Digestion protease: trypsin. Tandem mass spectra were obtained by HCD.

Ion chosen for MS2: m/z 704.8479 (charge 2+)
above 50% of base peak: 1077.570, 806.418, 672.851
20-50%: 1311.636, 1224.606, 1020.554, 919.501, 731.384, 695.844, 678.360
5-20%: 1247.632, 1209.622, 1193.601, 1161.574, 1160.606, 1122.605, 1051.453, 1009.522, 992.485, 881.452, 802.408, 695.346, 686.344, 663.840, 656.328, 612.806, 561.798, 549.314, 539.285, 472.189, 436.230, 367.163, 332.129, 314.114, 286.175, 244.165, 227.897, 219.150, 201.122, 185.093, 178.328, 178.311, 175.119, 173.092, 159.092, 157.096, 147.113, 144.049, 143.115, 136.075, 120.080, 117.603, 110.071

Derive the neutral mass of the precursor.
1407.681 Da, where the mass equals 2 times (m/z − 1.00728).

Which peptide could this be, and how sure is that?
PSM[+15.9949]GTLQELNFR 99%

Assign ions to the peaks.
p-64^2 at 672.851; y9 at 1077.570; y6 at 806.418; y7 at 919.501; p-18^2 at 695.844; y5 at 678.360; y11 at 1311.636; y10 at 1224.606; y8 at 1020.554; y3 at 436.230; y1 at 175.119; y10-64 at 1160.606; y11^2 at 656.328; b2 at 185.093; immonium F at 120.080; y4 at 549.314; b3-18 at 314.114; b5-18 at 472.189; y10^2 at 612.806; y11-64 at 1247.632; b3 at 332.129; a2 at 157.096; y9^2 at 539.285